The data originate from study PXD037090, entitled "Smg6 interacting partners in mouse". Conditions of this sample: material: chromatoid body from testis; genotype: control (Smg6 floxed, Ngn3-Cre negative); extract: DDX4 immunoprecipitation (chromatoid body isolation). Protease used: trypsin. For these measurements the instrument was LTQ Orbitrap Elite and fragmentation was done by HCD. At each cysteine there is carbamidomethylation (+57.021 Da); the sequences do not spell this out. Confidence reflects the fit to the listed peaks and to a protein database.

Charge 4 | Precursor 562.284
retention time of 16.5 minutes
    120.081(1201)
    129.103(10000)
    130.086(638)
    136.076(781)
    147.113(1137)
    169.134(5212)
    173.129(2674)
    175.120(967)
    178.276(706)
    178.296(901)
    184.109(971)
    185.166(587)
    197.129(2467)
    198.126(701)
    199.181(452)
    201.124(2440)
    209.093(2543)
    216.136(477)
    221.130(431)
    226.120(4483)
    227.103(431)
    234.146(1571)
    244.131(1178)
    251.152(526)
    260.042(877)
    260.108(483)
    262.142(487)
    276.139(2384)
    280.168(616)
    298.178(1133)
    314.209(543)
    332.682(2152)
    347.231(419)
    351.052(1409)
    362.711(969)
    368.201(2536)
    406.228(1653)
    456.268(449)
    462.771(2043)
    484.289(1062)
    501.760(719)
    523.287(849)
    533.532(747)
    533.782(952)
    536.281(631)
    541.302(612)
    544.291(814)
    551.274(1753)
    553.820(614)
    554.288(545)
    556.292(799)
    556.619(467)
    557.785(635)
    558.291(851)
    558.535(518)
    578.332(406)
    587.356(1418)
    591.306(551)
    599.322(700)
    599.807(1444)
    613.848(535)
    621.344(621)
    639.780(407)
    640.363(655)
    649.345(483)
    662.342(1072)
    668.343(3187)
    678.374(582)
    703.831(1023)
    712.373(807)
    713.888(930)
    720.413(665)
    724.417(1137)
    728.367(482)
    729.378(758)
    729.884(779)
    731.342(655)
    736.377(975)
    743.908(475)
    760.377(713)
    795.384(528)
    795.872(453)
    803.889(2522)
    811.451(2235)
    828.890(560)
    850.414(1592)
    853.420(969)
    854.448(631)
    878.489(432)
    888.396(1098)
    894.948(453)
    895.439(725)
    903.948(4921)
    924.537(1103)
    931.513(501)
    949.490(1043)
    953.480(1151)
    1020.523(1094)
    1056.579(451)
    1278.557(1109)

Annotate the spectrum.
147.113 y(1)+; 234.146 y(2)+; 347.231 y(3)+; 484.289 y(4)+; 599.322 y(5)+; 728.367 y(6)+; 888.396 y(7)+; 1278.557 y(10)+; 639.780 y(10)++; 703.831 y(11)++; 760.377 y(12)++; 803.889 y(13)++; 853.420 y(14)++; 903.948 y(15)++; 953.480 y(16)++; 668.343 y(17)+++; 533.532 y(18)++++; 244.131 b(2)+; 541.302 b(5)+; 640.363 b(6)+; 129.103 y(1)-H2O+; 130.086 y(1)-NH3+; 795.384 y(13)-NH3++; 894.948 y(15)-H2O++; 895.439 y(15)-NH3++; 226.120 b(2)-H2O+; 227.103 b(2)-NH3+; 523.287 b(5)-H2O+; 216.136 a(2)+; 557.785 precursor-H2O++++; 280.168 int PVT-H2O; 298.178 int PVT; 120.081 Imm-F; 533.782 y(18)++++ isotope

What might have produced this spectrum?
1. DKPVTVSLKDFQCEDHISK 0.99
Probable co-eluting peptide: RGEAHLAVNDFDLAR/3 at m/z 561.96, with 175.120 y(1)+; 551.274 b(5)+; 621.344 y(5)+; 850.414 y(7)+; 1020.523 y(9)+